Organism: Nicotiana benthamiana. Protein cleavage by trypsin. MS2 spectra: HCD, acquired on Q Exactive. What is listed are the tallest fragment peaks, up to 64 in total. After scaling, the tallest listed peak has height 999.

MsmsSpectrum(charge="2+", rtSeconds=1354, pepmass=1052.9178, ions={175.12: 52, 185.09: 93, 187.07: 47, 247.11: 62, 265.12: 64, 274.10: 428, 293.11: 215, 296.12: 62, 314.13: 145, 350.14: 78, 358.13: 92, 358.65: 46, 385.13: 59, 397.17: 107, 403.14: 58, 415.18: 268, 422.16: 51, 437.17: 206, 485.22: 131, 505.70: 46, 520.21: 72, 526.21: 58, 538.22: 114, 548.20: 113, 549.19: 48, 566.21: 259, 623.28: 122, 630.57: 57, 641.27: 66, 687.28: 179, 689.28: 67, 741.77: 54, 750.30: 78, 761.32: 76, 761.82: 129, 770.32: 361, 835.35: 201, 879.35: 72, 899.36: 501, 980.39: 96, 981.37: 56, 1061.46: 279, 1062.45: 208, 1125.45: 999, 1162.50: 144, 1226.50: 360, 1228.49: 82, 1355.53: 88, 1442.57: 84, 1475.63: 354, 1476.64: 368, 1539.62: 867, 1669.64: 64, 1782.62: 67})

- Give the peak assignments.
  175.12 y1
485.22 y3
687.28 y5
899.36 y7
1125.45 y9
1226.50 y10
1355.53 y11
1442.57 y12
1539.62 y13
770.32 y13(2+)
274.10 b3
437.17 b4
566.21 b5
750.30 b7
879.35 b8
980.39 b9
623.28 y5-CH4SO
835.35 y7-CH4SO
1162.50 y10-CH4SO
1475.63 y13-CH4SO
761.32 y13-H2O(2+)
761.82 y13-NH3(2+)
548.20 b5-H2O
538.22 a5
185.09 PS internal
187.07 GE internal
265.12 EY-CO internal
293.11 EY internal
296.12 EPS-H2O internal
314.13 EPS internal
350.14 GEY internal
415.18 PSET internal
422.16 EYE internal
1476.64 y13-CH4SO iso1

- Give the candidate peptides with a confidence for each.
  SGEYEPSETPEPDSDYM[+15.9949]R
How sure: very strong
Runners-up: none found